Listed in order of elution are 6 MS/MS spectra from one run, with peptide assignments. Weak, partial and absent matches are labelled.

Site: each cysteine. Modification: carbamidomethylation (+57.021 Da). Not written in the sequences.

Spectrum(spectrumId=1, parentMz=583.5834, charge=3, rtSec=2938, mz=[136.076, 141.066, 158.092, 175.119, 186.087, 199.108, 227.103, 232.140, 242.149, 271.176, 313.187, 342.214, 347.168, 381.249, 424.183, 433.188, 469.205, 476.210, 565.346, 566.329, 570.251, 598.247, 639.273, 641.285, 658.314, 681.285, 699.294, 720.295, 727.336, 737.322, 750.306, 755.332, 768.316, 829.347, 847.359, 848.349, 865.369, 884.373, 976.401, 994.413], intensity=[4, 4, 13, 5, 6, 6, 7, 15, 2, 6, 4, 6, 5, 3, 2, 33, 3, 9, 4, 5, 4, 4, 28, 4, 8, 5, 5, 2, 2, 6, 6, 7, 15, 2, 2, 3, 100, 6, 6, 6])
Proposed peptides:
1. NATKAGDD(-18.01)EPEYEDGR [high]
Intensity explained: 84%
Bonds covered: 10 of 15
Order taken from the database: N1-A2, T3-D7
Peak assignments: y7+ 865.37 | y7++ 433.19 | y5+ 639.27 | y6+ 768.32 | y2+ 232.14 | a2+ 158.09 | y4+ 476.21 | b7+ 658.31 | b8+ 755.33 | int(EP) 227.10 | b9+ 884.37 | b2+ 186.09 | y8+ 994.41 | b8-H2O+ 737.32 | int(EP-CO) 199.11 | y6-H2O+ 750.31 | y8-H2O+ 976.40 | y3+ 347.17 | y1+ 175.12 | imm(Y) 136.08 | b7-NH3+ 641.29 | y7-NH3+ 848.35 | y7-H2O++ 424.18 | a8+ 727.34 | y7-H2O+ 847.36

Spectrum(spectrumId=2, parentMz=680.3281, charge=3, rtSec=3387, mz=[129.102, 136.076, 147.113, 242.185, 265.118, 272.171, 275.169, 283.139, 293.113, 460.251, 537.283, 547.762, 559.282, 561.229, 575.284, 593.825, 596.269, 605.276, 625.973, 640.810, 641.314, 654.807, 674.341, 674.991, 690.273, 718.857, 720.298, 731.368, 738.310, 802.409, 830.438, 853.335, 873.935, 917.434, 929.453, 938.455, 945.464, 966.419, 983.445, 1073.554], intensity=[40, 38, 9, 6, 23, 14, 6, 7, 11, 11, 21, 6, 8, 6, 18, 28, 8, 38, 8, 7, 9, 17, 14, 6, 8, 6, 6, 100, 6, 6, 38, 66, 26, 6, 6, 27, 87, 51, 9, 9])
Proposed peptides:
1. YEN(-17.03)GKYDIKDVGVDNAGAK [moderate]
Peak assignments: y8+ 731.37 | y10+ 945.46 | b7+ 853.34 | b8+ 966.42 | y1-H2O+ 129.10 | b10++ 605.28 | y9+ 830.44 | imm(Y) 136.08 | y12++ 593.83 | y18++ 938.46 | y17++ 873.94 | a2+ 265.12 | y11++ 537.28 | y6+ 575.28 | b11++ 654.81 | y7+ 674.34 | b2+ 293.11 | y5+ 460.25 | y1+ 147.11 | y11+ 1073.55 | b10-H2O++ 596.27 | y18+++ 625.97 | int(N(-17.03)GK) 283.14 | y18-H2O++ 929.45 | b9++ 547.76 | b6+ 738.31 | b6-H2O+ 720.30 | int(IK) 242.19 | y3+ 275.17

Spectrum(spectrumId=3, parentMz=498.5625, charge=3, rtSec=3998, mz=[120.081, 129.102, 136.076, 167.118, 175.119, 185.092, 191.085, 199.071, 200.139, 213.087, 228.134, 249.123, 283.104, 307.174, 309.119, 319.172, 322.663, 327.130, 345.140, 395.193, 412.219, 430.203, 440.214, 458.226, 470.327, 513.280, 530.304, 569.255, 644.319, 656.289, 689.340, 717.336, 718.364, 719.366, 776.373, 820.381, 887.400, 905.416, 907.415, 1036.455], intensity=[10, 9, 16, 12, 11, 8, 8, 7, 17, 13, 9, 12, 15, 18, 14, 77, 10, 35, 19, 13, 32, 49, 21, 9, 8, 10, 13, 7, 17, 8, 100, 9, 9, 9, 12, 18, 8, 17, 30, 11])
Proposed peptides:
1. ETNIESMKME(-18.01)GSR [high]
Intensity explained: 60%
Bonds covered: 8 of 12
Order taken from the database: E1-N3, K8-M9, G11-S12
Peak assignments: y6+ 689.34 | y3+ 319.17 | y4+ 430.20 | b3-H2O+ 327.13 | y8+ 907.42 | b4-H2O+ 440.21 | b3+ 345.14 | y7+ 820.38 | int(NI-CO) 200.14 | b2-H2O+ 213.09 | y1+ 175.12 | y9+ 1036.46 | b4+ 458.23 | int(NI) 228.13 | b6-H2O+ 656.29 | b5-H2O+ 569.26

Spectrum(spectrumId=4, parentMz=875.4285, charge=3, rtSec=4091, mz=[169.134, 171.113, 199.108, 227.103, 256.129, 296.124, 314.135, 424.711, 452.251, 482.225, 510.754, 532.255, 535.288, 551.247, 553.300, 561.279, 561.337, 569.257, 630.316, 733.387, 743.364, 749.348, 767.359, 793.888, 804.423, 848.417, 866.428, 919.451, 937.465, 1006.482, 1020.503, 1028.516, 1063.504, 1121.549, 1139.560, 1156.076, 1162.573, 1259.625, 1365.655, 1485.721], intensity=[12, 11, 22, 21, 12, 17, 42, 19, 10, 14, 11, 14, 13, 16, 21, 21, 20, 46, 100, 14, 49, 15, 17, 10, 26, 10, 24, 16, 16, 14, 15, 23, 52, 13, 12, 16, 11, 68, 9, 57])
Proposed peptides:
1. PTDPASPTVATTPEPVGSDAGDKNATK [very high]
Intensity explained: 91%
Bonds covered: 17 of 26
Specificity: one end was not made by the enzyme
Order taken from the database: P1-T2, P4-A5, P7-T8, P13-E14, G21-D22, K23-K27
Peak assignments: y13++ 630.32 | y13+ 1259.63 | y15+ 1485.72 | y11+ 1063.50 | y15++ 743.36 | b6+ 569.26 | b3+ 314.14 | y8+ 804.42 | b9+ 866.43 | y21++ 1028.52 | b2+ 199.11 | int(PASPTV) 553.30 | int(PE) 227.10 | y5+ 561.34 | b3-H2O+ 296.12 | b8+ 767.36 | y24++ 1156.08 | b6-H2O+ 551.25 | y9+ 919.45 | b10+ 937.47 | b11-H2O+ 1020.50 | b8-H2O+ 749.35 | b5+ 482.23 | y11++ 532.26 | y10+ 1006.48 | y7+ 733.39 | b12-H2O+ 1121.55 | b12+ 1139.56 | int(PAS) 256.13 | a2+ 171.11 | y12+ 1162.57 | y16++ 793.89 | b9-H2O+ 848.42 | b14+ 1365.66

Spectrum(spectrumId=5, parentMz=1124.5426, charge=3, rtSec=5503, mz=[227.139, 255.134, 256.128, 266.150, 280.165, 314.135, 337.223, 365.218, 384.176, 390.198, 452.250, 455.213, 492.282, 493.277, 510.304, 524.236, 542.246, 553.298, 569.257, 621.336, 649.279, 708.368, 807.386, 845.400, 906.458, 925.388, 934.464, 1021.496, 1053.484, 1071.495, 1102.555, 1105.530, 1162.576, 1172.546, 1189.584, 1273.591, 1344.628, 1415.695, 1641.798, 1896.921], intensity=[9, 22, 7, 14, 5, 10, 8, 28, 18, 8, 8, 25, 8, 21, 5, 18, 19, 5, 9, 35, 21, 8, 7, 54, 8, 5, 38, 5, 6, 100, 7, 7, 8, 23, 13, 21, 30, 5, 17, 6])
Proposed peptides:
1. (+26.02)-VEEASPPAVQQPTDPASPTVATTPEPVGSDAGDK [very low]
Peak assignments: y11+ 1071.50 | y9+ 845.40 | int(PPAVQQ) 621.34 | y14+ 1344.63 | int(PPAV) 365.22 | b4+ 455.21 | y12+ 1172.55 | b2+ 255.13 | int(PPAVQ) 493.28 | y7+ 649.28 | y13+ 1273.59 | b5+ 542.25 | b3+ 384.18 | b5-H2O+ 524.24 | y17+ 1641.80 | int(PPA) 266.15 | int(PTD) 314.14 | a2+ 227.14 | int(PTDPAS) 569.26 | b9+ 906.46 | b11+ 1162.58 | y4+ 390.20 | y23++ 1105.53 | b8+ 807.39 | int(ASP) 256.13 | y20+ 1896.92 | y11-H2O+ 1053.48 | int(PASPTV) 553.30 | y29++ 1415.70

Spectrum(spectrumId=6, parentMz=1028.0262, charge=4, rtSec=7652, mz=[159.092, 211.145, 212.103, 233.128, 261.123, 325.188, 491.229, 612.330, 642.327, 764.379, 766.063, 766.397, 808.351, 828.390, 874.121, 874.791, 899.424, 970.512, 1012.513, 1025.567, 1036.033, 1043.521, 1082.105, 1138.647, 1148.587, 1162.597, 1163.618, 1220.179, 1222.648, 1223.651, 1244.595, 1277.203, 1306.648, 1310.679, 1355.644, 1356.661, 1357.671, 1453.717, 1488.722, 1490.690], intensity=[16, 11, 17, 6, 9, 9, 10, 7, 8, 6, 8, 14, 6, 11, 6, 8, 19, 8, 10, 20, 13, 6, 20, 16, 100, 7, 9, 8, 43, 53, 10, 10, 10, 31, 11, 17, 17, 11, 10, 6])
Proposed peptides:
1. IAATMENAQKGEIMPNIPQMSAFWYAVRTAVINAASGR at M+1 [low]
Peak assignments: y21++ 1148.59 | y24++ 1310.68 | b13+ 1357.67 | imm(W) 159.09 | y21+++ isotope 766.40 | y19++ 1036.03 | b14+ 1488.72 | b12+ 1244.60 | int(PNI) 325.19 | y21+++ 766.06 | y18++ 970.51 | y24+++ 874.12

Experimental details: The sample comes from Homo sapiens. DNMT3A1(1-427):H3Kc36me2 nucleosome complex cross-linked with EDC/sulfo-NHS, high-MW SDS-PAGE bands excised, trypsin digested, StageTip desalted; EASY-Spray 50 cm C18 nanoLC, Orbitrap Fusion Lumos, DDA, HCD, high/high acquisition. Conditions of this sample: material: recombinant DNMT3A1 (1-427) in complex with H3Kc36me2 nucleosomes; treatment: EDC/sulfo-NHS cross-linking; extract: gel bands above DNMT3A1 1-427, tryptic digest. The proteins were cleaved with trypsin. The instrument in this experiment was Orbitrap Fusion Lumos.